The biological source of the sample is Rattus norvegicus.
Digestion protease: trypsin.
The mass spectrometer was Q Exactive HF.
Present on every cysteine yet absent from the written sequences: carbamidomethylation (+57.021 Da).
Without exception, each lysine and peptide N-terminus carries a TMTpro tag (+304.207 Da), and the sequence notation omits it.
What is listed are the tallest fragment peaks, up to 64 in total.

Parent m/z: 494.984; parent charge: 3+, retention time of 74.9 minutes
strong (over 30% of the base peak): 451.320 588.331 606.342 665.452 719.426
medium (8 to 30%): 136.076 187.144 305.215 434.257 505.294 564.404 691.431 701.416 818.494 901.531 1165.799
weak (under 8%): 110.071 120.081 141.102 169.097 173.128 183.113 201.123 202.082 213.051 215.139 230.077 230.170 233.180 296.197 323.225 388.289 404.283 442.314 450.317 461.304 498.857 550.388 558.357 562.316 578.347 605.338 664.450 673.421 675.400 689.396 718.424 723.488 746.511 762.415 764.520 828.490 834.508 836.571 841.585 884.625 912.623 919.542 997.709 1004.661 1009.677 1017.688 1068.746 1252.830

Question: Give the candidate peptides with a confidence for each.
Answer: EATLVTIK (confidence 0.99)

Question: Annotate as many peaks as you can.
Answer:
y1+: 451.320
y2+: 564.404
y3+: 665.452
y4+: 764.520
b1+: 434.257
b2+: 505.294
b3+: 606.342
b4+: 719.426
b5+: 818.494
b6+: 919.542
y4-H2O+: 746.511
b3-H2O+: 588.331
b4-H2O+: 701.416
b6-H2O+: 901.531
a3+: 578.347
a4+: 691.431
int(VT-CO): 173.128
int(VT-H2O): 183.113
int(TL-CO): 187.144
int(VT): 201.123
int(TL): 215.139
cleaved tag: 305.215

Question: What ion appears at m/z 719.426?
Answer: m/z 719.426 is due to b4+, that is, the first 4 residues (EATL), charge 1+.

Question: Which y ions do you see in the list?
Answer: y1, y2, y3 and y4.

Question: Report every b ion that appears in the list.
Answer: b1, b2, b3, b4, b5 and b6.